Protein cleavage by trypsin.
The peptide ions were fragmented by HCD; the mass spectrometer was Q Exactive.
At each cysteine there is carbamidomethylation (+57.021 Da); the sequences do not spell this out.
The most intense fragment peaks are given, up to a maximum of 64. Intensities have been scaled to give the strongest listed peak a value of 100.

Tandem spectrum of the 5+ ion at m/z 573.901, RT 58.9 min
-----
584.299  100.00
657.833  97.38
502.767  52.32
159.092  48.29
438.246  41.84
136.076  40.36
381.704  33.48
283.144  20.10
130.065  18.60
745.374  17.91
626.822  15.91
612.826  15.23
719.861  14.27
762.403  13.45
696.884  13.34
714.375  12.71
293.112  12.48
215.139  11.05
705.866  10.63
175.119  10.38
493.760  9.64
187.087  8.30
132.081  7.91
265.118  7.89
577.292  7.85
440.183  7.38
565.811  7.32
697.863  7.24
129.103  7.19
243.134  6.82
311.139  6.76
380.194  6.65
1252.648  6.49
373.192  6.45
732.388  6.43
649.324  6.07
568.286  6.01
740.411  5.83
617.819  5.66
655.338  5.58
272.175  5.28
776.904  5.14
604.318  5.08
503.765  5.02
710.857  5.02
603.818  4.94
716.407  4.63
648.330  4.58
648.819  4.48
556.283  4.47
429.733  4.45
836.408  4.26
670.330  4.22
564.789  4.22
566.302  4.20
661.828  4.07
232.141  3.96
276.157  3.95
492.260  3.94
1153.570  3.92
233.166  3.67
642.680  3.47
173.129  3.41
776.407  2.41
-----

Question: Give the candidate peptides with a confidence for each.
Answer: EIHSCKVLEGVWIFYELPNYRGR
Est. probability: 0.99

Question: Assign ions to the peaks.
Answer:
136.076: imm Y
159.092: imm W
175.119: y1
215.139: a2
232.141: y2
243.134: b2
265.118: internal YE-CO
276.157: y4++
283.144: internal FY-CO
293.112: internal YE
311.139: internal FY
373.192: y6-NH3++
380.194: b3
381.704: y6++
429.733: y7-NH3++
438.246: y7++
440.183: internal FYE
493.760: y8-H2O++
502.767: y8++
568.286: b10-H2O++
577.292: b10++
584.299: y9++
617.819: b11-H2O++
626.822: b11++
649.324: y10-NH3++
657.833: y10++
705.866: y11-NH3++
710.857: b12-H2O++
714.375: y11++
719.861: b12++
745.374: y6-NH3
762.403: y6
776.407: b13++
836.408: b7-H2O
1153.570: b10
1252.648: b11